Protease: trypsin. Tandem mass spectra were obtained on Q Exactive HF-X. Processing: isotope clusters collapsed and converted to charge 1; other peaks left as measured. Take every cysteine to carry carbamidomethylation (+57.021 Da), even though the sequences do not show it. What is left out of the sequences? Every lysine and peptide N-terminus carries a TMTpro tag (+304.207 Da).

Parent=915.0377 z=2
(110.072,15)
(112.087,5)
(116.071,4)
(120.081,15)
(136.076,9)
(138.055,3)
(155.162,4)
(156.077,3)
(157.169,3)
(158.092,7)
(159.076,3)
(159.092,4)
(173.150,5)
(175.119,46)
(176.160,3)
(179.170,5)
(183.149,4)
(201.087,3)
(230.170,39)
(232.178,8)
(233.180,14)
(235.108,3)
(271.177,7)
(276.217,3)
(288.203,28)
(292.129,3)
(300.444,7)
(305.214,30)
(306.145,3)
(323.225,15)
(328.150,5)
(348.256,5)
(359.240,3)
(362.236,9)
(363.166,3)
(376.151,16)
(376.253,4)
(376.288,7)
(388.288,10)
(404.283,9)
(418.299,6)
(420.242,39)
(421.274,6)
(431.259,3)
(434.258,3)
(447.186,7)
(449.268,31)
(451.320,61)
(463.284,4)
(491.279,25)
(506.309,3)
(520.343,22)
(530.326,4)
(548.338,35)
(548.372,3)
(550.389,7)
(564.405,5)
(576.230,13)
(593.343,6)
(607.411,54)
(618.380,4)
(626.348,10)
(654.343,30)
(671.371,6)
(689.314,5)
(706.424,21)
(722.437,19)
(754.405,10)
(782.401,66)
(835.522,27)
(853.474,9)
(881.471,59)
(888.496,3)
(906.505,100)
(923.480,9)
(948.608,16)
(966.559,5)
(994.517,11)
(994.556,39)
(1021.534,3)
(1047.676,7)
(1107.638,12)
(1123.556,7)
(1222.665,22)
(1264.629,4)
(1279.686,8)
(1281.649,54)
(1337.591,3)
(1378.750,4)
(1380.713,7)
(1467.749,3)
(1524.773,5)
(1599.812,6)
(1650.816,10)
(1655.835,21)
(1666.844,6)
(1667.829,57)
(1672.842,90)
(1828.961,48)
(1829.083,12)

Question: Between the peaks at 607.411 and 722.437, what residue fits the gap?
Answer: Delta = 115.026; match: aspartate (D) (residue mass 115.027).

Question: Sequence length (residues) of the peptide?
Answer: Number of residues: 11.

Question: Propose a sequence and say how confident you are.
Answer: {"DAYQVILDGVK": 0.99}

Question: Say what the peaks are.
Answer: [(451.320, "y1"), (550.389, "y2"), (607.411, "y3"), (722.437, "y4"), (835.522, "y5"), (948.608, "y6"), (1047.676, "y7"), (420.242, "b1"), (491.279, "b2"), (654.343, "b3"), (782.401, "b4"), (881.471, "b5"), (994.556, "b6"), (1107.638, "b7"), (1222.665, "b8"), (1279.686, "b9"), (1378.750, "b10"), (463.284, "a2"), (626.348, "a3"), (754.405, "a4"), (853.474, "a5"), (966.559, "a6"), (363.166, "int. AYQ"), (136.076, "immonium Y"), (305.214, "whole tag")]

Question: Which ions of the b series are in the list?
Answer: b1, b2, b3, b4, b5, b6, b7, b8, b9 and b10.

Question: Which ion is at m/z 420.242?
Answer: m/z 420.242 is assigned as b1, that is, the first residue (D), charge 1+.